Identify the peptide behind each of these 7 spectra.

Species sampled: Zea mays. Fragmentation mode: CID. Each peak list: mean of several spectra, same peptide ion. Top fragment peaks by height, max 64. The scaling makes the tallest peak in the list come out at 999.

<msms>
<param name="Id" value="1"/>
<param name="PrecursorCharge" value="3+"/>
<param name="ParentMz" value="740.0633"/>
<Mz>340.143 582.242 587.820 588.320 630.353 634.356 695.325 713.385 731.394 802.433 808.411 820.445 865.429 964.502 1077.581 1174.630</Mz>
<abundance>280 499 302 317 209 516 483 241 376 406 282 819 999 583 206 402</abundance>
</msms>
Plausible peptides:
1. (+42.01)-AEPAPAPPVTAPLVGLLYDER [fairly confident, 90%]
Mods: acetylation on the N-terminus
Chemical formula: C102H160N24O31
Residues the ladder does not order: A1-P3, A4-A6, P7-A11, Y18-R21
Fragment ions:
m/z 582.242: y4
m/z 695.325: y5
m/z 808.411: y6
m/z 865.429: y7
m/z 964.502: y8
m/z 1077.581: y9
m/z 1174.630: y10
m/z 587.820: y10++
m/z 820.445: y15++
m/z 340.143: b3
m/z 588.320: y10++ 13C

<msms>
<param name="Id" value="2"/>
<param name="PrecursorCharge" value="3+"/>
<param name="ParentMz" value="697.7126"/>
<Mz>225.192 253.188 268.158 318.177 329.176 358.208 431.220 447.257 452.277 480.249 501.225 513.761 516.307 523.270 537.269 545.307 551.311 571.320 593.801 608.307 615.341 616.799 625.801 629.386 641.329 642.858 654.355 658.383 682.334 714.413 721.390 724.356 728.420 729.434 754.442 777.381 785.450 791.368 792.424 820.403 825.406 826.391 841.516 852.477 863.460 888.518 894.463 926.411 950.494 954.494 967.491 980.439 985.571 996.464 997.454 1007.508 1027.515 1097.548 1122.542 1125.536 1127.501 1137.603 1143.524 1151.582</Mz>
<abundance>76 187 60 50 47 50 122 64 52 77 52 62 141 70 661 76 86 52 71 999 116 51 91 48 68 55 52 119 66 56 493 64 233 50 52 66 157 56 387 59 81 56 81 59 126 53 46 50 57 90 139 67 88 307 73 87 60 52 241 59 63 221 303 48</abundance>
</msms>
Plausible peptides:
1. ALPAVYLLQN(+0.98)GSAAIAGSFAR [confident, 98%]
Mods: deamidation on N10
Chemical formula: C95H151N25O28
Residues the ladder does not order: A1-V5, S18-R21
Fragment ions:
m/z 480.249: y4
m/z 537.269: y5
m/z 608.307: y6
m/z 721.390: y7
m/z 792.424: y8
m/z 863.460: y9
m/z 950.494: y10
m/z 1007.508: y11
m/z 1122.542: y12
m/z 625.801: y13++
m/z 682.334: y14++
m/z 820.403: y16++
m/z 452.277: b5
m/z 615.341: b6
m/z 728.420: b7
m/z 841.516: b8
m/z 616.799: y13-H2O++
m/z 268.158: PAV internal
m/z 329.176: IAGS internal
m/z 431.220: PAVY internal
m/z 447.257: AVYL internal
m/z 729.434: b7 13C

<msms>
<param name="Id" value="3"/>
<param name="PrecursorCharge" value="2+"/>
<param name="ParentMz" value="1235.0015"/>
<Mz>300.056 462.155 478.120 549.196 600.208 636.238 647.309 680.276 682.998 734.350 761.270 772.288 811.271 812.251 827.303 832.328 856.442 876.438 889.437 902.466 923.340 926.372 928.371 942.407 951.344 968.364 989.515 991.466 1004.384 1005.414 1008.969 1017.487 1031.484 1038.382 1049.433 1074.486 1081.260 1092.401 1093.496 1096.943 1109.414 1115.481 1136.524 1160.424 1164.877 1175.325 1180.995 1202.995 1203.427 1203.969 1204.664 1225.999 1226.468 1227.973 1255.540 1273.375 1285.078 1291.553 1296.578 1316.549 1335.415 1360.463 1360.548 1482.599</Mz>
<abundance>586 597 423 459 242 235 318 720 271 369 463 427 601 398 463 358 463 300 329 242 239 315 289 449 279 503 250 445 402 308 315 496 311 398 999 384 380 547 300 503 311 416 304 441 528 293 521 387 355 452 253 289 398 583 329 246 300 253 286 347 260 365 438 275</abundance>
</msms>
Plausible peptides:
1. C(+57.02)SDVSC(+57.02)TIDASLSM(+15.99)VM(+15.99)GDDM(+15.99)VK [fairly confident, 90%]
Mods: carbamidomethylation on C1, carbamidomethylation on C6, oxidation on M14, oxidation on M16 and oxidation on M20
Chemical formula: C95H161N25O41S5
Residues the ladder does not order: C1-V4, C6-I8, S11-L12, S13-M14, G17-K22
Fragment ions:
m/z 680.276: y6
m/z 827.303: y7
m/z 926.372: y8
m/z 1160.424: y10
m/z 1360.548: y12
m/z 1004.384: y18++
m/z 462.155: b4
m/z 549.196: b5
m/z 923.340: b8
m/z 1038.382: b9
m/z 1109.414: b10
m/z 1255.540: y11-H2O
m/z 1482.599: y14-CH4SO
m/z 1225.999: prec-H2O++
m/z 1226.468: prec-NH3++

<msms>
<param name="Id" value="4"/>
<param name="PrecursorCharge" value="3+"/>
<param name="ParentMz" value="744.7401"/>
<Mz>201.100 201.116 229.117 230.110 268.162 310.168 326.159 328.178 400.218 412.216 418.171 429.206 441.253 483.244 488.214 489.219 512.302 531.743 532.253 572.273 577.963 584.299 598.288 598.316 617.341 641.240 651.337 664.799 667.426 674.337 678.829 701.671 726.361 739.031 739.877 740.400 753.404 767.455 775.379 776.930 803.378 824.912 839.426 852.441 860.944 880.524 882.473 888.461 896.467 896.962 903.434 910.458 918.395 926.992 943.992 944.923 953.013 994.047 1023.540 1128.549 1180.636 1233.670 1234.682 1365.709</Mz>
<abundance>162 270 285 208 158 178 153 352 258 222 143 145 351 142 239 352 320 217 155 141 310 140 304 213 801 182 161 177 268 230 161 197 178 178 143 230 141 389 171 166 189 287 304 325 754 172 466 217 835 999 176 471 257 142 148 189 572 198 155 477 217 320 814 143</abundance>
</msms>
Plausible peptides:
1. DLVLAN(+0.98)GALMPLLAQLNEHAK [fairly confident, 90%]
Mods: deamidation on N6
Chemical formula: C99H166N26O30S
Residues the ladder does not order: D1-L2, N6-M10, P11-L12, Q15-L16, N17-K21
Fragment ions:
m/z 598.288: y5
m/z 839.426: y7
m/z 910.458: y8
m/z 1023.540: y9
m/z 1233.670: y11
m/z 617.341: y11++
m/z 860.944: y16++
m/z 896.467: y17++
m/z 953.013: y18++
m/z 229.117: b2
m/z 328.178: b3
m/z 441.253: b4
m/z 512.302: b5
m/z 674.337: y12-NH3++
m/z 852.441: y16-NH3++
m/z 943.992: y18-H2O++
m/z 994.047: y19-NH3++
m/z 310.168: b3-H2O
m/z 201.116: a2
m/z 896.962: y17++ 13C

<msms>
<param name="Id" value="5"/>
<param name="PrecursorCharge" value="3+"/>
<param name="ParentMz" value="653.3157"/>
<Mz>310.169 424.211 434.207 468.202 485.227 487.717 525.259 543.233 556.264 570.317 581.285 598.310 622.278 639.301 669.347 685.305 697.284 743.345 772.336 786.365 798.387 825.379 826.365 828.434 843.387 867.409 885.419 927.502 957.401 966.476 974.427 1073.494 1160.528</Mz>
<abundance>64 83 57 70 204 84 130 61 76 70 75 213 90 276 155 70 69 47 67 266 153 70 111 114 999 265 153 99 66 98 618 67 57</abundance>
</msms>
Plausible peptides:
1. AAINDIAESVMGFNTNYK [confident, 99%]
Mods: none
Chemical formula: C85H132N22O29S
Residues the ladder does not order: A1-D5, Y17-K18
Fragment ions:
m/z 310.169: y2
m/z 424.211: y3
m/z 525.259: y4
m/z 639.301: y5
m/z 786.365: y6
m/z 843.387: y7
m/z 974.427: y8
m/z 487.717: y8++
m/z 1073.494: y9
m/z 1160.528: y10
m/z 485.227: b5
m/z 598.310: b6
m/z 669.347: b7
m/z 798.387: b8
m/z 885.419: b9
m/z 622.278: y5-NH3
m/z 825.379: y7-H2O
m/z 826.365: y7-NH3
m/z 957.401: y8-NH3
m/z 468.202: b5-NH3
m/z 581.285: b6-NH3
m/z 867.409: b9-H2O
m/z 966.476: b10-H2O
m/z 570.317: a6

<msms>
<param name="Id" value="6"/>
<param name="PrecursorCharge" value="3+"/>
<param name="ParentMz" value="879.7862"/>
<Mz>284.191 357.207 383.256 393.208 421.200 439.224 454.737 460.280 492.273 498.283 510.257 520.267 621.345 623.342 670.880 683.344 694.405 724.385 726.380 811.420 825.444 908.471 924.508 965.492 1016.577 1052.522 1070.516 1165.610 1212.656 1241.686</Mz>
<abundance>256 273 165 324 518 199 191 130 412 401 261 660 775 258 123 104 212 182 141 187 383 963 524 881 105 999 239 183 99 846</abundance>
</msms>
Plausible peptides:
1. ALVVDPVMVSTSGDTLSGPSTLATYR [confident, 99%]
Mods: none
Chemical formula: C114H189N29O40S
Residues the ladder does not order: A1-V3, P6-V7, S10-T15, T24-R26
Fragment ions:
m/z 439.224: y3
m/z 510.257: y4
m/z 623.342: y5
m/z 724.385: y6
m/z 811.420: y7
m/z 908.471: y8
m/z 454.737: y8++
m/z 965.492: y9
m/z 1052.522: y10
m/z 1165.610: y11
m/z 1070.516: y21++
m/z 284.191: b3
m/z 383.256: b4
m/z 498.283: b5
m/z 694.405: b7
m/z 825.444: b8
m/z 924.508: b9

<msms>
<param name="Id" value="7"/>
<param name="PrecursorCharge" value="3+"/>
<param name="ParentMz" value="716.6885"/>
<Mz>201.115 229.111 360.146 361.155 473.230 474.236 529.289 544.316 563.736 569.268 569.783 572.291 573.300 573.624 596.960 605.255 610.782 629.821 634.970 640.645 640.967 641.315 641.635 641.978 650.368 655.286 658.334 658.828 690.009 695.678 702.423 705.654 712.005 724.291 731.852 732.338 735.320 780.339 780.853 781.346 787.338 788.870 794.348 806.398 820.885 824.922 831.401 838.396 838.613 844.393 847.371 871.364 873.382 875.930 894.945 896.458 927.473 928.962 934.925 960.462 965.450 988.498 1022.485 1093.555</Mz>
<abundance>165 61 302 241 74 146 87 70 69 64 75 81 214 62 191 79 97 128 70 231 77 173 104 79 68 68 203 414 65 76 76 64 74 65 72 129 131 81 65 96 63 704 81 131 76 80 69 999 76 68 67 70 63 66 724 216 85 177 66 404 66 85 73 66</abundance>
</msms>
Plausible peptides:
1. DLMIVNM(+15.99)GPQHPSMHGVLR [fairly confident, 90%]
Mods: oxidation on M7
Chemical formula: C91H150N28O26S3
Residues the ladder does not order: D1-L2, P9-H11, P12-R19
Fragment ions:
m/z 896.458: y8
m/z 629.821: y11++
m/z 658.334: y12++
m/z 731.852: y13++
m/z 788.870: y14++
m/z 838.396: y15++
m/z 894.945: y16++
m/z 596.960: y16+++
m/z 960.462: y17++
m/z 640.645: y17+++
m/z 229.111: b2
m/z 360.146: b3
m/z 473.230: b4
m/z 572.291: b5
m/z 780.339: y14-NH3++
m/z 806.398: y15-CH4SO++
m/z 873.382: b8-NH3
m/z 844.393: b15-NH3++
m/z 201.115: a2
m/z 544.316: a5
m/z 361.155: VNM(+15.99) internal
m/z 474.236: IVNM(+15.99) internal
m/z 780.853: y14-NH3++ 13C
m/z 781.346: y14-NH3++ 13C2